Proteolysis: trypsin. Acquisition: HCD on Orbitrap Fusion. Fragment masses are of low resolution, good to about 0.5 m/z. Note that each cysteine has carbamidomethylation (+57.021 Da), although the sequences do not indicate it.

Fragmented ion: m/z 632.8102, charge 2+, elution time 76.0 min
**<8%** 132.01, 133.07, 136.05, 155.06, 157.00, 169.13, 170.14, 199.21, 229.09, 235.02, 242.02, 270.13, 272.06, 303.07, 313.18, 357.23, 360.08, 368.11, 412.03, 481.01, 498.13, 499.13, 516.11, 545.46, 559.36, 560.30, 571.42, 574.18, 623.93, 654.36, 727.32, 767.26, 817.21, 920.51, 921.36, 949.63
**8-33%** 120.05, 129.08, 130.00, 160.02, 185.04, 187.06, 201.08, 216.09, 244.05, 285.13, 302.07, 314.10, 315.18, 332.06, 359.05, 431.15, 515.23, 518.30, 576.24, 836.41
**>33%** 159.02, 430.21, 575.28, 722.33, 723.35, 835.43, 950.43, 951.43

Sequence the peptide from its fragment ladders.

The 2+ precursor at m/z 632.8102 corresponds to a neutral mass of 1263.606 Da.

Starting from water plus a proton (19.018), the y series reads from the C-terminus:
y? 185.04: +166.02 = an unread stretch
y? 332.06: +147.02 = F
y? 518.30: +186.24 = W
y? 575.28: +56.98 = G
y? 722.33: +147.05 = F
y? 835.43: +113.10 = L/I
y? 950.43: +115.00 = D
Last y ion to MH+: 314.18 = a gap that may be K/Q + W (this step gives no order)

Take a proton (1.007) as the start and read the b series from the N-terminus:
b? 129.08: +128.07 = a gap that may be K/Q, or A + G (this step gives no order)
b? 315.18: +186.10 = W
b? 430.21: +115.03 = D

Result: <128.07>WDLFGWF<166.02>, incomplete where a mass is shown. L = Leu or Ile.

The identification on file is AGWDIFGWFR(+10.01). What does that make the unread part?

Gap 128.07 -> AG (128.059)
Gap 166.02 -> R(+10.01) (166.109)
Whole peptide: calculated 1263.606 Da, measured 1263.606.

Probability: 0.99
Matched peaks: Imm-F at 120.05, b(2) at 129.08, Imm-W at 159.02, y(1) at 185.04, y(2)-H2O at 314.10, b(3) at 315.18, y(2) at 332.06, b(4) at 430.21, b(4) isotope at 431.15, a(5) at 515.23, y(3) at 518.30, y(4) at 575.28, y(4) isotope at 576.24, precursor-H2O^2+ at 623.93, y(5) at 722.33, y(5) isotope at 723.35, y(6) at 835.43, y(6) isotope at 836.41, y(7) at 950.43, y(7) isotope at 951.43